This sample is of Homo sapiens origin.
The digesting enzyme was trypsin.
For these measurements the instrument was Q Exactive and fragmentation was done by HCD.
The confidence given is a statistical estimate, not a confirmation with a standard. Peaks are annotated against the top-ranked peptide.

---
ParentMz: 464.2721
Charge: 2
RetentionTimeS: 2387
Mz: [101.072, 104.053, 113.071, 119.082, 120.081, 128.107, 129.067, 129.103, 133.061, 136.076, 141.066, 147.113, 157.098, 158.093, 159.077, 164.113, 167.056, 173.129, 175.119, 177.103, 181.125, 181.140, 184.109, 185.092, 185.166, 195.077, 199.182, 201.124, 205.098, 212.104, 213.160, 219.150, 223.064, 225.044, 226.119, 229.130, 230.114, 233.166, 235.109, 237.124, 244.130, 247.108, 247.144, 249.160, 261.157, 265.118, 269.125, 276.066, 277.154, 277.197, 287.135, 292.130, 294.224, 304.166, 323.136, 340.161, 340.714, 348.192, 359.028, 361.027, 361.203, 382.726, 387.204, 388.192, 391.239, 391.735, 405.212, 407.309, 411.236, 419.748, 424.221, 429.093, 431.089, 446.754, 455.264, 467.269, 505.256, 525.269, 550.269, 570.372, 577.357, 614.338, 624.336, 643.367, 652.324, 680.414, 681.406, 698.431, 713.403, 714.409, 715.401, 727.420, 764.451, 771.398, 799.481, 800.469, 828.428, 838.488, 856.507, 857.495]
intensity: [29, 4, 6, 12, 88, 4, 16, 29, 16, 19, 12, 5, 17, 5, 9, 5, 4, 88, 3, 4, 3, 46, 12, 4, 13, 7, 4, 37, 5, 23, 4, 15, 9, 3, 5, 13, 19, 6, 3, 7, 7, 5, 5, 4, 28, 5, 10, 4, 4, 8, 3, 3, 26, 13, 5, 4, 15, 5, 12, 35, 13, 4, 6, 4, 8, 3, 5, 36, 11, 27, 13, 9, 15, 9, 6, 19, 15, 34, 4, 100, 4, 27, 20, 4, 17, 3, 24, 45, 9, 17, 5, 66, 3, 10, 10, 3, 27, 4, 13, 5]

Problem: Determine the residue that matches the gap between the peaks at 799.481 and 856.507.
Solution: The step is 57.026; glycine (G) has residue mass 57.021 and matches it.

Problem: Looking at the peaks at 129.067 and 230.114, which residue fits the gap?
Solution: A gap of 101.047 fits threonine (T), residue mass 101.048.

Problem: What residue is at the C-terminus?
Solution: That is arginine (R).

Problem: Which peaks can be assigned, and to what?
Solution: {"a2": 101.072, "b2": 129.067, "imm Y": 136.076, "y1-NH3": 164.113, "y1": 181.140, "b3-H2O": 212.104, "b3": 230.114, "int(GTQ-H2O)": 269.125, "y2-NH3": 277.197, "int(GTQ)": 287.135, "y2": 294.224, "b4-H2O": 340.161, "y6-H2O 2+": 391.239, "int(QYL)": 405.212, "y3": 407.309, "y7-H2O 2+": 419.748, "precursor-H2O 2+": 455.264, "y4": 570.372, "y5-NH3": 681.406, "y5": 698.431, "y6": 799.481, "y7-H2O": 838.488, "y7": 856.507}

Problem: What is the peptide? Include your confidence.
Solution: AGTQYLLR[Label:13C(6)]
Posterior probability: 99%

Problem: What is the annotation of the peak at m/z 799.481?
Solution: The identity of the m/z 799.481 peak is y6: the last 6 residues (TQYLLR), charge 1+.

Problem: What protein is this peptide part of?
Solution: Serpin B9 (SERPINB9, P50453), residues 80 to 87.